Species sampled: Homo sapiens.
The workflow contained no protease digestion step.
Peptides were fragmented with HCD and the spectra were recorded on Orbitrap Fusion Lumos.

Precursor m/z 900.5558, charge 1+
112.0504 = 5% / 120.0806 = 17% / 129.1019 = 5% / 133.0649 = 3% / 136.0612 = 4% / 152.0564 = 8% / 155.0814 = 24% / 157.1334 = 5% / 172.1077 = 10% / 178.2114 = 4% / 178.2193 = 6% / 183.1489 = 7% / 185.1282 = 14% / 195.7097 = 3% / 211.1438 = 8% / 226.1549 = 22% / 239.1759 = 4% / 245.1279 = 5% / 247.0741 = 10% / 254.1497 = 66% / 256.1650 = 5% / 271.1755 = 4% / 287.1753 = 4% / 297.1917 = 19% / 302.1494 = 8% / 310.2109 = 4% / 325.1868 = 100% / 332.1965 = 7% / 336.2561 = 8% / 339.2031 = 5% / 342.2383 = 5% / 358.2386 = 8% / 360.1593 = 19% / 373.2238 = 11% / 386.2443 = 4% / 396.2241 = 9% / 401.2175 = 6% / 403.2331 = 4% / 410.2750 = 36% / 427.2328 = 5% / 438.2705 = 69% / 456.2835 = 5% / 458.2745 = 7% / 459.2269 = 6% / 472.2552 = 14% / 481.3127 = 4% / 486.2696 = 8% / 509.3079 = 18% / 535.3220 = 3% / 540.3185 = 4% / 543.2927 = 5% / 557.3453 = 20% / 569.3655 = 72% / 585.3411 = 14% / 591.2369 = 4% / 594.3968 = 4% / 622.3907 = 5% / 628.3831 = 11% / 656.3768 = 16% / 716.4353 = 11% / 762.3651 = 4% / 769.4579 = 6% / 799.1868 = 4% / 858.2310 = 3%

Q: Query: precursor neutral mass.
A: 899.549 Da, the result of (m/z minus 1.00728) times 1.

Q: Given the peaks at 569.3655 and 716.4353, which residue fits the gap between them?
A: The observed gap, 147.0698, agrees with the residue mass of phenylalanine (F), 147.0684.

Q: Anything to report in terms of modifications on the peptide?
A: No.

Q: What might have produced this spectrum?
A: ALFPGVALL (secure)

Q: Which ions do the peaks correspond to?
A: y6 569.37, y7 +F 716.44, b2 +AL 185.13, b3 +F 332.20, b5 +PG 486.27, b6 +V 585.34, b7 +A 656.38, b8 +L 769.46, a2 157.13, a5 458.27, a6 557.35, a7 628.38, int PGV 254.15, int FPG 302.15, int PGVA 325.19, int FPGV 401.22, int PGVAL 438.27, imm F 120.08

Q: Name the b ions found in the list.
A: b2, b3, b5, b6, b7 and b8.

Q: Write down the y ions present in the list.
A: y6 and y7.

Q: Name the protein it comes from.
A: Protein disulfide-isomerase A3 (PDIA3, P30101), residues 7 to 15.

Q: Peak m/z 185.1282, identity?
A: m/z 185.1282 is assigned as b2, that is, the first 2 residues (AL), charge 1+.